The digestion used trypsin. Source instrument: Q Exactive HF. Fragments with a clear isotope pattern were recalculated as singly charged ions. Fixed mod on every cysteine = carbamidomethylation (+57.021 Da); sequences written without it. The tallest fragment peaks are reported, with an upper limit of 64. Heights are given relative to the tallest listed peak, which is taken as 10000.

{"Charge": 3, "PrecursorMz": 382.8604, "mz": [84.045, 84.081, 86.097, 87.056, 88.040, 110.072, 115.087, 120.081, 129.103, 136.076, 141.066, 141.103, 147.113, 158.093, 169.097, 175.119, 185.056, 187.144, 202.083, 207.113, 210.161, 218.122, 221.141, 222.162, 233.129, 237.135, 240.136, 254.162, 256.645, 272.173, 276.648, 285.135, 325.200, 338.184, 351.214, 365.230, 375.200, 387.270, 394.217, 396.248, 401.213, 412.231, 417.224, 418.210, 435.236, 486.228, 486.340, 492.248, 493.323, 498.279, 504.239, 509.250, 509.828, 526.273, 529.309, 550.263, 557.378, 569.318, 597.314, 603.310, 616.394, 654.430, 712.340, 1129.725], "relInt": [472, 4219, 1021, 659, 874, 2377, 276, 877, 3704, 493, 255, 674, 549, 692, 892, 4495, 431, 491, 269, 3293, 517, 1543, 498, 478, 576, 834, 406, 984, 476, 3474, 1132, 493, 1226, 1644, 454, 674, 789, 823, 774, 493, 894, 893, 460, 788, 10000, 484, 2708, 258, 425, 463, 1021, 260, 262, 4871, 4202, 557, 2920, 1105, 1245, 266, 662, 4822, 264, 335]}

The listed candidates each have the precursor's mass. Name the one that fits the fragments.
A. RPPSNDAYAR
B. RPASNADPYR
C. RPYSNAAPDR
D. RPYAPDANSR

Answer B: RPASNADPYR.

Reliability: high
Explained peaks:
87.06  Imm-N
88.04  Imm-D
136.08  Imm-Y
158.09  y1-17
175.12  y1
218.12  y3^2+
237.14  b2-17
254.16  b2
325.20  b3
338.18  y2
394.22  b4-18
412.23  b4
417.22  y3-18
418.21  y3-17
435.24  y3
498.28  a5
509.25  b5-17
526.27  b5
550.26  y4
569.32  a6
597.31  b6
712.34  b7